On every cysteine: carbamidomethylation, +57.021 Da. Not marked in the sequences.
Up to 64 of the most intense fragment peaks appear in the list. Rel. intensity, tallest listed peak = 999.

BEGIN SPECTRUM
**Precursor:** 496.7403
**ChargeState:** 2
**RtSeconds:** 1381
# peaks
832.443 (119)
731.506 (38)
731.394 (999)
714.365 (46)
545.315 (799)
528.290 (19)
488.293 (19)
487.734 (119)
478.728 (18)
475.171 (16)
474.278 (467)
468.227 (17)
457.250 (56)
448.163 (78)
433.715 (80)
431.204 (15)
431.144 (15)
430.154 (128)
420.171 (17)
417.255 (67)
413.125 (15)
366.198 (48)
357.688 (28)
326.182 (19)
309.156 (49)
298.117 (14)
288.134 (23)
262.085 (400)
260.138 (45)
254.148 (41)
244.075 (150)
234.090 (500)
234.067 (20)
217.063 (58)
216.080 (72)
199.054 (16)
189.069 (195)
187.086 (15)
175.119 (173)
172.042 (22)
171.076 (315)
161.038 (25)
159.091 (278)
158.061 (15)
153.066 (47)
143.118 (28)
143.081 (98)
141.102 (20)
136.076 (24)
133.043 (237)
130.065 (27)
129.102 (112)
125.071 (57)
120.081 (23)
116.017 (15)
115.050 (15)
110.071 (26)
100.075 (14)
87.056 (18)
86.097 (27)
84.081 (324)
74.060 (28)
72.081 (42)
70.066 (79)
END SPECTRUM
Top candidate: CTWGK[+114.0429]AR
Posterior probability: 98%
Modifications: a diglycine remnant of ubiquitin on K5
Chemical formula: C41H65N15O12S
Precursor error: +0.3 ppm
Bonds covered: 5 of 6
Protein match: PDZ domain-containing protein (Magix, Q3TZ57)
Taxon: Mus musculus
Order taken from the database: K5-A6
Interpreted peaks:
731.394 y5
545.315 y4
234.090 a2
262.085 b2
159.091 imm. W
133.043 a1
175.119 y1
244.075 b2-H2O
430.154 b3-H2O
832.443 y6
487.734 precursor-H2O++
448.163 b3
366.198 y5++
714.365 y5-NH3
260.138 internal TW-CO
357.688 y5-NH3++
74.060 imm. T
288.134 internal TW
528.290 y4-NH3
488.293 y3
420.171 a3

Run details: Sample origin: Mus musculus. The sample: material: macrophages; treatment: vehicle (PBS); extract: K-ε-GG ubiquitin remnant peptide enrichment. The proteins had been digested by trypsin. Fragmentation was carried out by HCD, with Q Exactive as the instrument.